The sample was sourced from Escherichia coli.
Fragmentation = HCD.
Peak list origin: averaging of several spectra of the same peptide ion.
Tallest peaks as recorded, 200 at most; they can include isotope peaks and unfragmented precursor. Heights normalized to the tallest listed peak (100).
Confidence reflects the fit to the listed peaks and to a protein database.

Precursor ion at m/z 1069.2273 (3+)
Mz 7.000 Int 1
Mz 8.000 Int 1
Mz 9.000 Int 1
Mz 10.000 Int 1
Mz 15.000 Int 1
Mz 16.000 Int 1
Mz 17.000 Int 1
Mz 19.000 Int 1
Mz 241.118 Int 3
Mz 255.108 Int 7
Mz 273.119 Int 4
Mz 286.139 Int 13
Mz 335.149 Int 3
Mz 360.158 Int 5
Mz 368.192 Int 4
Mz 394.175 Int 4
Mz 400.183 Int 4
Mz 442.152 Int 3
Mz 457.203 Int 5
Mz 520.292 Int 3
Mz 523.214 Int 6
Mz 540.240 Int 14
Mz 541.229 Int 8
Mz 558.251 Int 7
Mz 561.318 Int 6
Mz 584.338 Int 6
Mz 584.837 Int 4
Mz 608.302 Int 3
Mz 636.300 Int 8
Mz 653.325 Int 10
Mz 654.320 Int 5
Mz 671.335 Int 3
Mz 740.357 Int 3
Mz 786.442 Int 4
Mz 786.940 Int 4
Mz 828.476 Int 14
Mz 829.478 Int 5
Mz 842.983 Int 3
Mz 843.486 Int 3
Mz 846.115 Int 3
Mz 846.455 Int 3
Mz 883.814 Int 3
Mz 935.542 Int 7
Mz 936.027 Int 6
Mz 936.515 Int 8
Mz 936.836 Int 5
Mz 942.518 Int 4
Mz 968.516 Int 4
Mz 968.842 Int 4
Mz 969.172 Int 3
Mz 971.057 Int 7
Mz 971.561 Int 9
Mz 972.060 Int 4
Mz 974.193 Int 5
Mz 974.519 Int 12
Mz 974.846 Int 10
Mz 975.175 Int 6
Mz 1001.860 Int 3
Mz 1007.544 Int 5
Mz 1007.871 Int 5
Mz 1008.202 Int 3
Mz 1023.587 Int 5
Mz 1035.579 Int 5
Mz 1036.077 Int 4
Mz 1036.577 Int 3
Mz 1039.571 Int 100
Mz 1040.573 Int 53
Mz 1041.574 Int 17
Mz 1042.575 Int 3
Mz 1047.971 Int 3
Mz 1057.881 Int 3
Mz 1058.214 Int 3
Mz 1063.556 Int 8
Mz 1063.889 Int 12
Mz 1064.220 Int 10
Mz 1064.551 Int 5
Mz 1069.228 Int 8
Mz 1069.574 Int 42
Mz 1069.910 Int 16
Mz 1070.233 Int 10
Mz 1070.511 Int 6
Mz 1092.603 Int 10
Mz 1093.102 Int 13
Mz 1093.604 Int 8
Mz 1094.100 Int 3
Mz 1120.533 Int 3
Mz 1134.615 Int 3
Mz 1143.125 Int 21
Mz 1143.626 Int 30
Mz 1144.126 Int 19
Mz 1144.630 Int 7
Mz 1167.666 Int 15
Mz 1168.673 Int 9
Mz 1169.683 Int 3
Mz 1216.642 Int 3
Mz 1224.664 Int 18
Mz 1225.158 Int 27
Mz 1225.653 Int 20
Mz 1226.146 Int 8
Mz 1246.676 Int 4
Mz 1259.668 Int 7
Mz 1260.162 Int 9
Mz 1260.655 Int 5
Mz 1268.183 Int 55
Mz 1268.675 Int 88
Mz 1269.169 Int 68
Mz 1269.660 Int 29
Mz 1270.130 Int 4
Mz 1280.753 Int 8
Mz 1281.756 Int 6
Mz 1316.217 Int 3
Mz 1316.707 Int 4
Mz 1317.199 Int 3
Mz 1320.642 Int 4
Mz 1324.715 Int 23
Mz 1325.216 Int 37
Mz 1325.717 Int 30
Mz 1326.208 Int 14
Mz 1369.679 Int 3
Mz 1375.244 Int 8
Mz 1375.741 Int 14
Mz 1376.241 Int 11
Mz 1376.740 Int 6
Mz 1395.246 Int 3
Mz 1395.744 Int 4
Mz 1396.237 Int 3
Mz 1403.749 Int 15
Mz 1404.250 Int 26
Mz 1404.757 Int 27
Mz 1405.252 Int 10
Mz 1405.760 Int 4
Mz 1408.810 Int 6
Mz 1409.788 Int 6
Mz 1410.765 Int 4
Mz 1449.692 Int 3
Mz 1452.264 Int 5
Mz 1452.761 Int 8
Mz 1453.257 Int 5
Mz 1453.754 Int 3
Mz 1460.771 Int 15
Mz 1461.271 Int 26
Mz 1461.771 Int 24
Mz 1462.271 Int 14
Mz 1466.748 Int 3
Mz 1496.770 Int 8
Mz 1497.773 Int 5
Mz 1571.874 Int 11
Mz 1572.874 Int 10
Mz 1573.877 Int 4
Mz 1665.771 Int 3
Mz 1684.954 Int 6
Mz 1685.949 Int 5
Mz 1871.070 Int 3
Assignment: DAVNGTISYTNEAGKIYQLKPNPAVLIC[Carbamidomethyl]R
Estimated probability: 0.99
Mods: carbamidomethylation on C28
Formula: C141H229N39O44S
Intensity explained: 84%
Cleavages seen: 21 of 28
Protein: Malate synthase A (aceB, P08997)
Residues: 138-166
Species: Escherichia coli
Order taken from the database: D1-V3, G14-K15, P23-V25, C28-R29
Marked peaks: 1039.571 = y9, 1268.675 = y22++ isotope, 1269.169 = y22++ 2nd isotope, 1268.183 = y22++, 1040.573 = y9 isotope, 1325.216 = y23++ isotope, 1325.717 = y23++ 2nd isotope, 1143.626 = y20++ isotope, 1269.660 = y22++ 3rd isotope, 1225.158 = y21++ isotope, 1404.757 = y25++ 2nd isotope, 1404.250 = y25++ isotope, 1461.271 = y26++ isotope, 1461.771 = y26++ 2nd isotope, 1324.715 = y23++, 1143.125 = y20++, 1225.653 = y21++ 2nd isotope, 1144.126 = y20++ 2nd isotope, 1224.664 = y21++, 1041.574 = y9 2nd isotope, 1167.666 = y10, 1460.771 = y26++, 1403.749 = y25++, 540.240 = b6-H2O, 1375.741 = y24++ isotope, 1462.271 = y26++ 3rd isotope, 1326.208 = y23++ 3rd isotope, 828.476 = y7, 286.139 = b3, 1093.102 = y19++ isotope, 1063.889 = precursor-NH3+++ isotope, 974.519 = y26+++ isotope, 1571.874 = y13, 1376.241 = y24++ 2nd isotope, 1405.252 = y25++ 3rd isotope, 1092.603 = y19++, 974.846 = y26+++ 2nd isotope, 1572.874 = y13 isotope, 653.325 = b7-H2O, 1064.220 = precursor-NH3+++ 2nd isotope, 1260.162 = y22-NH3++ isotope, 1168.673 = y10 isotope, 971.561 = y17++ isotope, 541.229 = b6-NH3, 1226.146 = y21++ 3rd isotope, 1280.753 = y11, 1063.556 = precursor-NH3+++, 1069.228 = precursor+++, 1093.604 = y19++ 2nd isotope, 1452.761 = y26-NH3++ isotope, 1375.244 = y24++, 1259.668 = y22-NH3++, 1144.630 = y20++ 3rd isotope, 971.057 = y17++, 558.251 = b6, 255.108 = int NGT-H2O, 935.542 = y16++, 1376.740 = y24++ 3rd isotope, 584.338 = y10++, 561.318 = y4, 1684.954 = y14, 1281.756 = y11 isotope, 1408.810 = y12, 975.175 = y26+++ 3rd isotope, 1064.551 = precursor-NH3+++ 3rd isotope, 1260.655 = y22-NH3++ 2nd isotope, 974.193 = y26+++, 1035.579 = y18++, 1685.949 = y14 isotope, 829.478 = y7 isotope, 457.203 = b5, 1453.257 = y26-NH3++ 2nd isotope, 654.320 = b7-H2O isotope, 1452.264 = y26-NH3++, 1036.077 = y18++ isotope, 1395.744 = y25-NH3++ isotope, 972.060 = y17++ 2nd isotope, 273.119 = int NGT, 400.183 = b4, 942.518 = y8, 786.442 = y13++, 786.940 = y13++ isotope, 584.837 = y10++ isotope, 1573.877 = y13 2nd isotope, 740.357 = b8-H2O, 1395.246 = y25-NH3++, 335.149 = y2, 1453.754 = y26-NH3++ 3rd isotope, 1169.683 = y10 2nd isotope, 1042.575 = y9 3rd isotope, 1094.100 = y19++ 3rd isotope, 1036.577 = y18++ 2nd isotope, 843.486 = y14++ isotope, 1396.237 = y25-NH3++ 2nd isotope, 671.335 = b7, 842.983 = y14++, 520.292 = y9++, 1134.615 = y20-NH3++